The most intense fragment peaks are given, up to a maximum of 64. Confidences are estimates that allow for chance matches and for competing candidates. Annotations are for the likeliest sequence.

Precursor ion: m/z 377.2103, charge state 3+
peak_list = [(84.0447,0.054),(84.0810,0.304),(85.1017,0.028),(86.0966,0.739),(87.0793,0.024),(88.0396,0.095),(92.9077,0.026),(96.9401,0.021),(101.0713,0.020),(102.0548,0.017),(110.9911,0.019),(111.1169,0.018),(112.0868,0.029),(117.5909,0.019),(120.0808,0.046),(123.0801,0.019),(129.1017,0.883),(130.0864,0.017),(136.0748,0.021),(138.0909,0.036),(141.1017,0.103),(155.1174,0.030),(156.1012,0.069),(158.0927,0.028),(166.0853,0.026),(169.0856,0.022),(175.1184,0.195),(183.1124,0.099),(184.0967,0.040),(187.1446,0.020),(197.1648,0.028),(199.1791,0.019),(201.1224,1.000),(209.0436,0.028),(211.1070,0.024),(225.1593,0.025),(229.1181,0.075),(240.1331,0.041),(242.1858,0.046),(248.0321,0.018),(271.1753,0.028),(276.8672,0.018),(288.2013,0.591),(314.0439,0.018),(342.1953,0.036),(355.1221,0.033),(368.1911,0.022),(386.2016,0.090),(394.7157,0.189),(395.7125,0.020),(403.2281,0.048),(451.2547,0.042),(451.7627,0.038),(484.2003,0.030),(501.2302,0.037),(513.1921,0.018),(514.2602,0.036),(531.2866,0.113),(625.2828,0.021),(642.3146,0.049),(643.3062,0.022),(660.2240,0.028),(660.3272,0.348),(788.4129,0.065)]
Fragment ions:
* 84.04 = immonium E-H2O
* 84.08 = immonium K-NH3
* 86.10 = immonium L/I
* 88.04 = a(1)
* 101.07 = immonium Q
* 102.05 = immonium E
* 112.09 = immonium R-NH3
* 158.09 = y(1)-NH3
* 175.12 = y(1)
* 201.12 = a(2)
* 211.11 = b(2)-H2O
* 229.12 = b(2)
* 242.19 = internal-LK
* 271.18 = y(2)-NH3
* 288.20 = y(2)
* 386.20 = y(3)-NH3
* 394.72 = y(6)²⁺
* 403.23 = y(3)
* 451.25 = y(7)²⁺
* 501.23 = internal-KEQD
* 514.26 = y(4)-NH3
* 531.29 = y(4)
* 642.31 = y(5)-H2O
* 643.31 = y(5)-NH3
* 660.33 = y(5)
Proposed sequence: DLLKEQDLR (prob. 0.99)
Molecular formula: C48H84N14O17
Calculated mass: 1128.6139 Da
Intensity explained: 67%
Bonds covered: 7 of 8
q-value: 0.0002
Protein match: Putative RsbT co-antagonist protein rsbRA (NITMOv2_2687, A0A0K2GE18)
Position in protein: 35-43
Protein's organism: Nitrospira moscoviensis
Order not fixed by the main ion series: D1-L2

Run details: The analysed material came from Nitrospira moscoviensis. The sample: run type: fraction series; strain: M-1; genome: NZ_CP011801.1; material: cells; medium: NOB mineral salts medium with nitrite; setting: membrane bioreactor, steady state; extract: soluble protein fraction, high pH reversed-phase fractionated; fraction: high pH fraction 2. The enzyme used for digestion was trypsin. Instrument | Q Exactive.